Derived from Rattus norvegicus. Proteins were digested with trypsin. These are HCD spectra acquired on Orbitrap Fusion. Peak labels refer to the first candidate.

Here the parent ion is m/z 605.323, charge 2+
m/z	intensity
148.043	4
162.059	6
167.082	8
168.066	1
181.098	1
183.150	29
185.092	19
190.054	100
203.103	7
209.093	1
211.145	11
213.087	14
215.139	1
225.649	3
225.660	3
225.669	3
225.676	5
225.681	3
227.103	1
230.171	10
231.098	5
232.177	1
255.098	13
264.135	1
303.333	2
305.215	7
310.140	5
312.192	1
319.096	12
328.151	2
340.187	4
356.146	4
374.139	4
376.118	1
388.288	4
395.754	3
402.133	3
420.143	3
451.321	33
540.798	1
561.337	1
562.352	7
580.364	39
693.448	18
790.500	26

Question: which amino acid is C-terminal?
Lysine, i.e. K.

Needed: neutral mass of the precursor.
1208.631 Da = 2 × (m/z − 1.00728).

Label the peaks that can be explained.
ion	m/z
a1	162.06
internal-PL-CO	183.15
b1	190.05
internal-ET-CO	203.10
internal-PL	211.15
internal-ET-H2O	213.09
internal-ET	231.10
b2-CH4SO	255.10
whole tag	305.22
internal-ETP-H2O	310.14
internal-TPL	312.19
b2	319.10
internal-ETP	328.15
internal-PLE	340.19
b3-CH4SO	356.15
y4^2	395.75
b3-H2O	402.13
b3	420.14
y1	451.32
y2-H2O	562.35
y2	580.36
y3	693.45
y4	790.50

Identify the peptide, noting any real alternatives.
(+42.01)-M(+15.99)ETPLEK(+304.21) [high, 99%]

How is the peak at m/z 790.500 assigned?
Assignment for m/z 790.500: y4, i.e. the last 4 residues (PLEK), charge 1+.

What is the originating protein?
Protein S100-A5 (S100a5, P63083), residues 1 to 7.

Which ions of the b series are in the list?
b1, b2 and b3.

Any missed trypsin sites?
No site was missed.